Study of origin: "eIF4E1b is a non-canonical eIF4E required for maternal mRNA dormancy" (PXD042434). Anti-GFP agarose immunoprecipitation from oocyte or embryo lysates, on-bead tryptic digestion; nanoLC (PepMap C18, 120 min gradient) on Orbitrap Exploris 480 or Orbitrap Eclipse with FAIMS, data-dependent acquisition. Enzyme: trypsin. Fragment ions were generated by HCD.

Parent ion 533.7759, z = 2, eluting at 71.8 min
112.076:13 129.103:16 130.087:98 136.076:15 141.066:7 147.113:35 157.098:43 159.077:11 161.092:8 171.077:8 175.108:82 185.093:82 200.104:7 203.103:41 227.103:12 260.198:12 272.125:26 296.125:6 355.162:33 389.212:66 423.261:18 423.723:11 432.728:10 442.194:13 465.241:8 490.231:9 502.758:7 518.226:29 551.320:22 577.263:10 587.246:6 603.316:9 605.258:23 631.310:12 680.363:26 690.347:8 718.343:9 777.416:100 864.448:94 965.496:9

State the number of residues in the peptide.
9 residues long.

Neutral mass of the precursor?
The value is 1065.537 Da, the product of (m/z − 1.00728) and 2.

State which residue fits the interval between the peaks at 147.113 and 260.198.
Here the gap is 113.085, a match for leucine or isoleucine (L/I) with its residue mass of 113.084.

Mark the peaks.
147.113 y_1; 260.198 y_2; 423.261 y_3; 551.320 y_4; 680.363 y_5; 777.416 y_6; 389.212 y_6^2+; 864.448 y_7; 432.728 y_7^2+; 965.496 y_8; 203.103 b_2; 129.103 y_1-H2O; 130.087 y_1-NH3; 423.723 y_7-H2O^2+; 185.093 b_2-H2O; 272.125 b_3-H2O; 175.108 a_2; 227.103 int(PE); 355.162 int(PEQ); 442.194 int(SPEQ); 518.226 int(PEQY); 631.310 int(PEQYI); 136.076 immonium Y

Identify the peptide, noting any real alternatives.
1. TTSPEQYIK: firm

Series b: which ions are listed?
b2.

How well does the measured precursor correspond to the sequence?
With a calculated m/z of 533.7744, the error comes to +2.8 ppm.

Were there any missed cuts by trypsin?
It has none.